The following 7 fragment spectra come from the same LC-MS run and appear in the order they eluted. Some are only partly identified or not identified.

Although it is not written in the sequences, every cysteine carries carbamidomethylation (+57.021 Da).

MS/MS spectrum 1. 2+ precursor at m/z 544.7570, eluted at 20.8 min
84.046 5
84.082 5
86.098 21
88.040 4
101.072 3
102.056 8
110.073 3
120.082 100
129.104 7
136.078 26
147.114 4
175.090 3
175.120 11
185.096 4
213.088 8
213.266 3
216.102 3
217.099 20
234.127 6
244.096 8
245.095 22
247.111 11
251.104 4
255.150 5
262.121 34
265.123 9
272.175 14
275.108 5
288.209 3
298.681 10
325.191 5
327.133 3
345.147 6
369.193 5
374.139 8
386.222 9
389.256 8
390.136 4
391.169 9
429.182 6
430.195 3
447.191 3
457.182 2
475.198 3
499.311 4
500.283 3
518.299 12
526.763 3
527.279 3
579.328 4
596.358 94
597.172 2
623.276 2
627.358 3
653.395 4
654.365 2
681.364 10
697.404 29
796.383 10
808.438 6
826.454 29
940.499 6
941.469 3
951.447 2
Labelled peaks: y1 = 175.12, y2 = 288.21, y3 = 389.26, y4 = 518.30, y5 = 681.36, y6 = 796.38, y4-18 = 500.28, b2-18 = 275.11, b3-18 = 390.14, a1 = 102.06, a2 = 265.12, E-18 immonium = 84.05, L/I immonium = 86.10, D immonium = 88.04, Y immonium = 136.08
Likeliest peptide: EYDYETIR
How sure: 95%
Runners-up: none in contention

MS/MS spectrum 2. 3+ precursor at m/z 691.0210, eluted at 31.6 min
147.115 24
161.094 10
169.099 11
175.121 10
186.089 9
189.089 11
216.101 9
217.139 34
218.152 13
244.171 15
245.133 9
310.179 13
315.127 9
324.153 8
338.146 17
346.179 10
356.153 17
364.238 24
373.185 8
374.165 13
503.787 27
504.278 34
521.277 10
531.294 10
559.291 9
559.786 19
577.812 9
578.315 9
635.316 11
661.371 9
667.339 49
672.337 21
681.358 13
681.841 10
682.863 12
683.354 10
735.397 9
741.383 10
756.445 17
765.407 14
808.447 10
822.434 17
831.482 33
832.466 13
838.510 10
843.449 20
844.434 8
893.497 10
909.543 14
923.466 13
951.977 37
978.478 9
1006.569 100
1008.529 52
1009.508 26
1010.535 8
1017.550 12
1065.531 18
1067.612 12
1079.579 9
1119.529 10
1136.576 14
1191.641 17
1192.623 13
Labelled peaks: y1 = 147.12, y2 = 310.18, y4 = 521.28, y5 = 635.32, y12^2 = 765.41, y14^2 = 843.45, y15^2 = 923.47, y16^2 = 951.98, y17^3 = 667.34, b2 = 169.10
Likeliest peptide: APGCGVWQRPVIDNPNYK
How sure: 90%
Runners-up: none in contention

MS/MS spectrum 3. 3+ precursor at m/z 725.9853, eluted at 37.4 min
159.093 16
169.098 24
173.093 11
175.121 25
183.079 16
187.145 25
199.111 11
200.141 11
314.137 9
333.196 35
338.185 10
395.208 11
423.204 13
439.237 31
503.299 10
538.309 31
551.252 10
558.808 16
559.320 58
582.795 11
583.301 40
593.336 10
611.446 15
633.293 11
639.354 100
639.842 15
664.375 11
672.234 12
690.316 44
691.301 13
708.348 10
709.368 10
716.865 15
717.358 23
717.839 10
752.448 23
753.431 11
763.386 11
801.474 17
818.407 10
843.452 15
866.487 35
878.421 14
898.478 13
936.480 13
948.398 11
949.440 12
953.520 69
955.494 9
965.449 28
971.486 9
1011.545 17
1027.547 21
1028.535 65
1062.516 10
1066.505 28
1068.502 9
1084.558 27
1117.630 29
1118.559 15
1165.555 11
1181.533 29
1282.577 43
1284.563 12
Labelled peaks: y1 = 175.12, y2 = 338.19, y3 = 439.24, y4 = 538.31, y5 = 639.35, y6 = 752.45, y7 = 866.49, y8 = 953.52, y9 = 1084.56, y8-17 = 936.48, b2-18 = 183.08, b6-18 = 672.23, a2 = 173.09
Likeliest peptide: EAEDNMNCQMSNITVTYR
How sure: 90%
Runners-up: none in contention

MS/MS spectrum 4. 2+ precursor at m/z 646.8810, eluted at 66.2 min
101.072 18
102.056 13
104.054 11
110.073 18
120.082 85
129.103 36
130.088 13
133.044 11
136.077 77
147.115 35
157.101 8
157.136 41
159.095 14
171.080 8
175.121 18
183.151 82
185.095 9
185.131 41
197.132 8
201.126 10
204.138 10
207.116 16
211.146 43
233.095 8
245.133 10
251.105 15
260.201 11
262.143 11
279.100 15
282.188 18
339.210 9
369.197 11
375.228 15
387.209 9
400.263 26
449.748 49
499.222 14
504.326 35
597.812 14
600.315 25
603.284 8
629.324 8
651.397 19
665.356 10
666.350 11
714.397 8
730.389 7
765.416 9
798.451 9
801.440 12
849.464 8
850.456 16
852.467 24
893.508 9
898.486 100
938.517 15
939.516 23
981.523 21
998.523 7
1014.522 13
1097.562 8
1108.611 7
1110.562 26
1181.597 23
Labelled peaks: y1 = 147.12, y2 = 204.14, y4 = 400.26, y6 = 714.40, y7 = 801.44, y8 = 898.49, y8^2 = 449.75, y10 = 1108.61, b2 = 185.13, b3 = 282.19, b7 = 765.42, b8 = 893.51, y1-18 = 129.10, y1-17 = 130.09, a2 = 157.14, Q immonium = 101.07, W immonium = 159.10
Likeliest peptide: LAPLPSWQPVGK
How sure: 99%
Runners-up: none in contention

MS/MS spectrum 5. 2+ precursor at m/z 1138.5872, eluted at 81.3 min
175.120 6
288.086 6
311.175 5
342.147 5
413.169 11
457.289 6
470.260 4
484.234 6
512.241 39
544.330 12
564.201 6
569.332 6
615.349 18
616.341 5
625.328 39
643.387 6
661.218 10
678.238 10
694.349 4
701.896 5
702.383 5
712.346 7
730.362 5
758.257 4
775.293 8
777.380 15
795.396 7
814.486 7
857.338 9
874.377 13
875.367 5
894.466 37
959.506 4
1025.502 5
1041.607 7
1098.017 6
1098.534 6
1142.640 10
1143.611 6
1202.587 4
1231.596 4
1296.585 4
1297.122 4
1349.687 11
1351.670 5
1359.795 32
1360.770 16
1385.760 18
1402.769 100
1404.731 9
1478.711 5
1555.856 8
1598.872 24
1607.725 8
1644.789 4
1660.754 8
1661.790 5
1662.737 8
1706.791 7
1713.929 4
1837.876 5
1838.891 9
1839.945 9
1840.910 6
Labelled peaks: y1 = 175.12, y5 = 544.33, y6 = 643.39, y7 = 814.49, y10 = 1041.61, y13 = 1402.77, y13^2 = 701.90, y15 = 1598.87, b3 = 288.09, b5 = 564.20, b6 = 678.24, b7 = 775.29, y13-17 = 1385.76, b6-17 = 661.22, b7-17 = 758.26, b8-17 = 857.34, internal-NPV = 311.18
Likeliest peptide: DGDFENPVPYTGAVK[Carbamyl]VGAIQR
How sure: 90%
Runners-up: none in contention

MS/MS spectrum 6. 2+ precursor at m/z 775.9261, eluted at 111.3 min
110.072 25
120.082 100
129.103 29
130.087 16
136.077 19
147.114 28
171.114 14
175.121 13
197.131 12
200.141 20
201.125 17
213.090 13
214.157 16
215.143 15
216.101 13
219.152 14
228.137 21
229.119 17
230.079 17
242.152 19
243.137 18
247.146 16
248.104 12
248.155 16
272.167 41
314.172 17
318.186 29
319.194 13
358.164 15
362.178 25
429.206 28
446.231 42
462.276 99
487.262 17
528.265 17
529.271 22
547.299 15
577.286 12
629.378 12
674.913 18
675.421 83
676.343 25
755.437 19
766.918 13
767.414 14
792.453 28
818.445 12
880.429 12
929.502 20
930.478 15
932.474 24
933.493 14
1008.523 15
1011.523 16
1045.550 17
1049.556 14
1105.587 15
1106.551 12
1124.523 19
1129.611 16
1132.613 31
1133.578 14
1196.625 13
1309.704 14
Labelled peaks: y1 = 147.11, y4 = 462.28, y7 = 818.45, y8 = 932.47, y9 = 1045.55, y10 = 1132.61, b3 = 272.17, y1-18 = 129.10, y1-17 = 130.09, precursor-18^2 = 766.92, precursor-17^2 = 767.41, internal-GLF = 318.19, F immonium = 120.08
Likeliest peptide: TGLFSLNQDIPAFK
How sure: 90%
Runners-up: none in contention

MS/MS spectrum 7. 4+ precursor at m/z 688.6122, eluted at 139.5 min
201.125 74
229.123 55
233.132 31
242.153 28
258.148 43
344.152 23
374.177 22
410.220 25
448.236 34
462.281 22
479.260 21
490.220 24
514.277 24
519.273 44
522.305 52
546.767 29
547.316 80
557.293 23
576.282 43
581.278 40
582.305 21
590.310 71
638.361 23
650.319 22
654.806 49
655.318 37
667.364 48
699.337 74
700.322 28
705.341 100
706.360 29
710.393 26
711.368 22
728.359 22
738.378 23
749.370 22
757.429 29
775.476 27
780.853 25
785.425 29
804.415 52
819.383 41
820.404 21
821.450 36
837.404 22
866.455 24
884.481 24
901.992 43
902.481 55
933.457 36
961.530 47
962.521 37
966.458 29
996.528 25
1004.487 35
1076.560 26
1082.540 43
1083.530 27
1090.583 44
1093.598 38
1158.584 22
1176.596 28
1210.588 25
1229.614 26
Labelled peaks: y4 = 462.28, y7 = 775.48, y9 = 961.53, y10 = 1090.58, b8^2 = 490.22, b12^2 = 699.34, b13^2 = 780.85, y22-17^2 = 1229.61, b11-18^2 = 654.81
Likeliest peptide: HHYPGCINLSFAYVEGESLLMALK as its M+2 isotope
How sure: 80%
Runners-up: VSPETVDSVIMGNVLQSSSDAIYLAR (prob. 5%)
The evidence is split between these peptides.

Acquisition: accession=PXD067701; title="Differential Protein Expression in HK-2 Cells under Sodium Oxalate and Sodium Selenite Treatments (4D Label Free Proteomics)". Sampled organism(s): Homo sapiens. Sample conditions: strain: HK-2; material: cells. The sample was digested using trypsin. The instrument was Q Exactive, and the fragmentation method was HCD.